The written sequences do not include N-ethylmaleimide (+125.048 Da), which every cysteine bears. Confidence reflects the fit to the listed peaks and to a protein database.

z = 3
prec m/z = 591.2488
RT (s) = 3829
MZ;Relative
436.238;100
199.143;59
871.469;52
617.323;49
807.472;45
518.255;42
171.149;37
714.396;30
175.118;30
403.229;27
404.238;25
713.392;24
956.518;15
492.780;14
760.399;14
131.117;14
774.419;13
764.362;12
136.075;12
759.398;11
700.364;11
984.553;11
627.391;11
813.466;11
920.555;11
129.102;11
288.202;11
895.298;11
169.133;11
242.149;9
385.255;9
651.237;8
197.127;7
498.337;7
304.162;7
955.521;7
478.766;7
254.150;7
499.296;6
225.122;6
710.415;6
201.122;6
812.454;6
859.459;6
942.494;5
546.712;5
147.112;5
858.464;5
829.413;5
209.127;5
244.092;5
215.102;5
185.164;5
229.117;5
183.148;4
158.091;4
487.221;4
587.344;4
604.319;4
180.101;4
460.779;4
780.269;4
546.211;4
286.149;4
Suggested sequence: LQNEIEDLM[+15.9949]VDVER, carrying an iron(III) ion in place of three protons (+52.911 Da) at an undetermined site
Chance of being right: 0.90
Observed mass: 1770.725 Da
Peak assignments: 175.118: y1 | 304.162: y2 | 403.229: y3 | 518.255: y4 | 617.323: y5 | 764.362: y6 | 242.149: b2 | 780.269: b6 | 895.298: b7 | 158.091: y1-NH3 | 286.149: y2-H2O | 700.364: y6-CH4SO | 225.122: b2-NH3

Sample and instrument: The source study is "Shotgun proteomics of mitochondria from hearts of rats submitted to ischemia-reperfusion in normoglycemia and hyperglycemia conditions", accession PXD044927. Sample: Rattus norvegicus. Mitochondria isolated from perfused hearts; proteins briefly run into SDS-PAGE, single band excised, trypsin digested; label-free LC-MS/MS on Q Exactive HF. Sample conditions: material: cardiac mitochondria; treatment: ex vivo ischemia-reperfusion; medium: hyperglycemic Krebs-Henseleit buffer. Protein cleavage by trypsin. Spectra from Q Exactive HF.